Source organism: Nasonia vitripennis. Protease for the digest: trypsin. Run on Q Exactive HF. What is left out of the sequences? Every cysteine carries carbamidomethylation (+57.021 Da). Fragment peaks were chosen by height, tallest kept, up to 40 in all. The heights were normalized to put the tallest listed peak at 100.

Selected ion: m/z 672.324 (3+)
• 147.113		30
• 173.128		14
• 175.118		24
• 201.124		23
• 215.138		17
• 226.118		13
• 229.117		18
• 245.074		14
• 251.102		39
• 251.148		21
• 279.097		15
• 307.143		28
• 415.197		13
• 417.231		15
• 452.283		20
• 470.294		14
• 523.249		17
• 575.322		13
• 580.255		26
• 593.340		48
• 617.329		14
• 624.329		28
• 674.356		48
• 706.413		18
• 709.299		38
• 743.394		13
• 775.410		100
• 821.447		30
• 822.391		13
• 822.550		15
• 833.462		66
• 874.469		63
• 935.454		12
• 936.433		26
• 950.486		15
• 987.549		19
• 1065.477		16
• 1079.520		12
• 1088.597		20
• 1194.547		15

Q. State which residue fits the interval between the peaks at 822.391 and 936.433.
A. Measured gap 114.042 versus residue mass 114.043: a match to asparagine (N).

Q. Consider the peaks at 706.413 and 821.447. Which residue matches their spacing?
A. The difference is 115.034, which corresponds to aspartate (D), residue mass 115.027.

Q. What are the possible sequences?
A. HLLTQIDEENLECLCK (very high, 99%)

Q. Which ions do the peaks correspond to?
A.
- y_1, 147.113
- y_2, 307.143
- y_4, 580.255
- y_5, 709.299
- y_6, 822.391
- y_7, 936.433
- y_8, 1065.477
- b_2, 251.148
- b_5, 593.340
- b_6, 706.413
- b_7, 821.447
- b_8, 950.486
- b_9, 1079.520
- b_5-H2O, 575.322
Likely also present: GVVTLVTGGASGLGR [z=2] - y_1 175.118, b_5 470.294, y_8 674.356, y_10 874.469, y_11 987.549, y_12 1088.597